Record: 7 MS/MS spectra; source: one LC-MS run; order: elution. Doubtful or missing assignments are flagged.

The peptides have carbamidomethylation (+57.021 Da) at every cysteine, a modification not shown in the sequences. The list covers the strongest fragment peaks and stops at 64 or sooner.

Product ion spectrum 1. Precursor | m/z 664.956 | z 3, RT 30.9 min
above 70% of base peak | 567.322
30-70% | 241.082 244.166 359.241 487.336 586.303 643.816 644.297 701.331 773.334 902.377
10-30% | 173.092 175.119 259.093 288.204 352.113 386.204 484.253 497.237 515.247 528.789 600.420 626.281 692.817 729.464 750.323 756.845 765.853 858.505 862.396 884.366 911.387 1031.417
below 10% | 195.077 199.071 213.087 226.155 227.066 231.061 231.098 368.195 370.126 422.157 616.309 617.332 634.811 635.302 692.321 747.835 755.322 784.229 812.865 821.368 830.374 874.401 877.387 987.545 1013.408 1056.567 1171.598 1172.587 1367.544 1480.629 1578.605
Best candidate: unknown

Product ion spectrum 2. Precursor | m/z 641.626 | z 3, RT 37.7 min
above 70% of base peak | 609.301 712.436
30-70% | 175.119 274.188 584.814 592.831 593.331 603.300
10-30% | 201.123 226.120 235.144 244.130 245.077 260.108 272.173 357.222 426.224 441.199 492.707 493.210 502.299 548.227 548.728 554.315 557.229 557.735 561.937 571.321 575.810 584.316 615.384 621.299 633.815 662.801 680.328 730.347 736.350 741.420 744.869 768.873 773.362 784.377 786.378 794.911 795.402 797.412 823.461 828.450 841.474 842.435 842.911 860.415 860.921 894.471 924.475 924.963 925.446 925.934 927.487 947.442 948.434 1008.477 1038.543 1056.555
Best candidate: none found

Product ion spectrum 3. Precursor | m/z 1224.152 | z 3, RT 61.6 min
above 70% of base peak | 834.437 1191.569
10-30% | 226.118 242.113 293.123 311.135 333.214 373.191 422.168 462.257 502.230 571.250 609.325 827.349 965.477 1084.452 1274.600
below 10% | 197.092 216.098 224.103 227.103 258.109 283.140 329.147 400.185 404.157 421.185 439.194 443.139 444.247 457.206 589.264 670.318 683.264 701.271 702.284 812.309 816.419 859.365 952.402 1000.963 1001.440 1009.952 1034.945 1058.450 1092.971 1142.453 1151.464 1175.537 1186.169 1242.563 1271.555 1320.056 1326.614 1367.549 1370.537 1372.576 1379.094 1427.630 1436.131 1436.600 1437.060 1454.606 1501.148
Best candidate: GPSSQEDESGGLEDS(ph)PDRGACST(ph)PEMPQFESVK (likely); GPSSQEDESGGLEDS(ph)PDRGACS(ph)TPEMPQFESVK (long shot); GPSSQEDES(ph)GGLEDSPDRGACST(ph)PEMPQFESVK (long shot)
Localization is not certain.
Assigned peaks, taking the likeliest candidate: 216.098 SQ internal | 224.103 b3-H2O | 226.118 PQ internal | 227.103 PE internal | 242.113 b3 | 258.109 QE internal | 311.135 b4-H2O | 329.147 b4 | 333.214 y3 | 400.185 PSSQ internal | 439.194 b5-H2O | 444.247 y4-H2O | 457.206 b5 | 462.257 y4 | 502.230 PQFE internal | 589.264 PQFES internal | 609.325 y5 | 683.264 b7-H2O | 701.271 b7 | 812.309 b8-H2O | 816.419 y7-H2O | 834.437 y7 | 952.402 y16++ | 965.477 y8 | 1058.450 y18++ | 1092.971 y19-H3PO4++ | 1191.569 y10 | 1274.600 y11-H3PO4 | 1370.537 b14-H2O | 1372.576 y11 | 1436.600 y26-H3PO4++

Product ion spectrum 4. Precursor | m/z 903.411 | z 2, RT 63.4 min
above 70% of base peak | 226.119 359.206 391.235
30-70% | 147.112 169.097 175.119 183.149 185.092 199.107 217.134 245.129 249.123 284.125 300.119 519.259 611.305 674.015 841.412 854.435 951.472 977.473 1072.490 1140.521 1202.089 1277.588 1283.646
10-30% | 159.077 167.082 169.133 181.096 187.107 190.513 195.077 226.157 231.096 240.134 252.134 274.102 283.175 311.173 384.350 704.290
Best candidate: unknown

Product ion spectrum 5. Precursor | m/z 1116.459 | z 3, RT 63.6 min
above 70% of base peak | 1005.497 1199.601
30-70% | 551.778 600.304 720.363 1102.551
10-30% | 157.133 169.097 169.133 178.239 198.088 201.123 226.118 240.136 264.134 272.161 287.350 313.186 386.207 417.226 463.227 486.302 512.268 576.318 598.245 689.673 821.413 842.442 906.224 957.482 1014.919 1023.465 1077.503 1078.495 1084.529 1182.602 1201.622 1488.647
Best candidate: none found

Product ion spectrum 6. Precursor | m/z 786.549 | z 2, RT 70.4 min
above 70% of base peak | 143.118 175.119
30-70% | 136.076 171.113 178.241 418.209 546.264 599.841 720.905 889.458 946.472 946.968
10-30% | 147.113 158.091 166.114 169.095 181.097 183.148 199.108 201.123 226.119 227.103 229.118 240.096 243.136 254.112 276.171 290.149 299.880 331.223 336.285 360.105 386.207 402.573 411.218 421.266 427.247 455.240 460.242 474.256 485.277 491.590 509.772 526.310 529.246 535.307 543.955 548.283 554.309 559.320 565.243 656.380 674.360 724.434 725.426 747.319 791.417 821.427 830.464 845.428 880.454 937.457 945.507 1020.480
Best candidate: unknown

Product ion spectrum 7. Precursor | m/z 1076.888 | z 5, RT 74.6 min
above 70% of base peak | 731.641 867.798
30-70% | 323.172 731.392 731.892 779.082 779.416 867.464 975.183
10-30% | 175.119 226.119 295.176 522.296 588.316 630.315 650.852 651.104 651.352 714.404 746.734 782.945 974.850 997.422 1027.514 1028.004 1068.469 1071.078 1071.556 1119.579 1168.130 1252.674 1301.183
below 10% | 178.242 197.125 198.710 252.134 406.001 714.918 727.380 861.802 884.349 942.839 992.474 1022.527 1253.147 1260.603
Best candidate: no peptide assigned

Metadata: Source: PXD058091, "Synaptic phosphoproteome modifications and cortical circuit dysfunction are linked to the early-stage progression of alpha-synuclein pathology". Taxon: Mus musculus. Experimental condition: strain: C57; material: sensorimotor cortex homogenate; treatment: monomeric alpha-synuclein (control); time: 3 months post-injection; extract: phosphopeptide enrichment (PolyMAC). Peptides were produced with trypsin as the protease. The peptide ions were fragmented by HCD; the mass spectrometer was Orbitrap Fusion Lumos.